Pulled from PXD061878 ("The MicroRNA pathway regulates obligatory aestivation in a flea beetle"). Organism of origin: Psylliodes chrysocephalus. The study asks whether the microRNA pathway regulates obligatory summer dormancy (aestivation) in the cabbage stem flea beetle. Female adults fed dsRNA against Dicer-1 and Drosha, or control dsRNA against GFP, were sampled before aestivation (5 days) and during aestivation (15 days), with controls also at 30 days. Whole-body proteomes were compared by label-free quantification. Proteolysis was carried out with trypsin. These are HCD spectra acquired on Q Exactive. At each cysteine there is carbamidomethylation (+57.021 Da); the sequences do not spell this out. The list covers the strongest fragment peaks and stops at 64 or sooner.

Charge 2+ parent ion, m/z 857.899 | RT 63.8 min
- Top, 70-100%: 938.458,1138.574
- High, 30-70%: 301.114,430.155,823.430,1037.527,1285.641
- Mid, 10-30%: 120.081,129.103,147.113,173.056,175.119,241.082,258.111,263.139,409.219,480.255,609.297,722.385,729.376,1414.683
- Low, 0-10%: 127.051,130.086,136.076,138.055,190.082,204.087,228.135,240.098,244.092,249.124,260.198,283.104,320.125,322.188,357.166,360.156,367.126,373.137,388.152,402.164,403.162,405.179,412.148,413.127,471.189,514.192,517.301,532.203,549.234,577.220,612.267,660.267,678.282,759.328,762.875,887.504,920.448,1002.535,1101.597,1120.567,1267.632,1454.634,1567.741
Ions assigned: 175.119 is y1+, 322.188 is y2+, 409.219 is y3+, 480.255 is y4+, 609.297 is y5+, 722.385 is y6+, 823.430 is y7+, 938.458 is y8+, 1037.527 is y9+, 1138.574 is y10+, 1285.641 is y11+, 1414.683 is y12+, 173.056 is b2+, 301.114 is b3+, 430.155 is b4+, 577.220 is b5+, 920.448 is y8-H2O+, 1120.567 is y10-H2O+, 1267.632 is y11-H2O+, 762.875 is y13-H2O++, 283.104 is b3-H2O+, 412.148 is b4-H2O+, 413.127 is b4-NH3+, 660.267 is b6-H2O+, 759.328 is b7-H2O+, 402.164 is a4+, 549.234 is a5+, 244.092 is int. DQ, 249.124 is int. FT, 373.137 is int. DQE, 405.179 is int. QEF, 120.081 is F immonium
Best hit: GDQEFTVDTLEASFR
Match confidence: confident
Modifications: none; Calculated monoisotopic mass: 1713.7846 Da; Share of listed intensity explained: 72%; Bonds covered: 13 of 14; Source protein: Translocon-associated protein subunit alpha (PSYICH_LOCUS10644, A0A9P0GBL5); Location: 100-114; Organism: Psylliodes chrysocephalus